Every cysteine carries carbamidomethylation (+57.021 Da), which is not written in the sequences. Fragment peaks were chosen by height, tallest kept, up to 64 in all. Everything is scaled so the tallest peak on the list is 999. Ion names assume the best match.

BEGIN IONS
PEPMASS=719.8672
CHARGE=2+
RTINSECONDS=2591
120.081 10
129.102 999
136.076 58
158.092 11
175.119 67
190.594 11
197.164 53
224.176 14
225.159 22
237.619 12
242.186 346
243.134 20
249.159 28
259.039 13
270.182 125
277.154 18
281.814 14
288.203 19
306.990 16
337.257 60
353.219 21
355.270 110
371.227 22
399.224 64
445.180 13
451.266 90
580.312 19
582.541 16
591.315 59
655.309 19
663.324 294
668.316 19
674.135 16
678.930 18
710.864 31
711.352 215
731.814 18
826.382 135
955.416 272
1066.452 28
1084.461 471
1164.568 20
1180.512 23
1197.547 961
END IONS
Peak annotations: 136.076 (imm Y), 158.092 (y1-17), 175.119 (y1), 224.176 (b2-18), 225.159 (b2-17), 242.186 (b2), 243.134 (internal LE), 249.159 (internal YL-28), 277.154 (internal YL), 288.203 (y2), 337.257 (b3-18), 353.219 (internal KLE-18), 355.270 (b3), 371.227 (internal KLE), 451.266 (y3), 580.312 (y4), 663.324 (y10^2+), 710.864 (p-18^2+), 711.352 (y5), 826.382 (y6), 955.416 (y7), 1066.452 (y8-18), 1084.461 (y8), 1180.512 (y9-17), 1197.547 (y9)
Best match: LKLEEDMEYLR
Certainty: firm, 99%
Formula: C63H103N15O21S; Calculated mass: 1437.7174 Da; Source protein: E3 ubiquitin-protein ligase TRIM17 (TRIM17, Q9Y577); Location: 144-154; Order not fixed by the main ion series: none

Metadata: Sample origin: Homo sapiens. Digestion protease: trypsin. The technique used to fragment the peptides was HCD.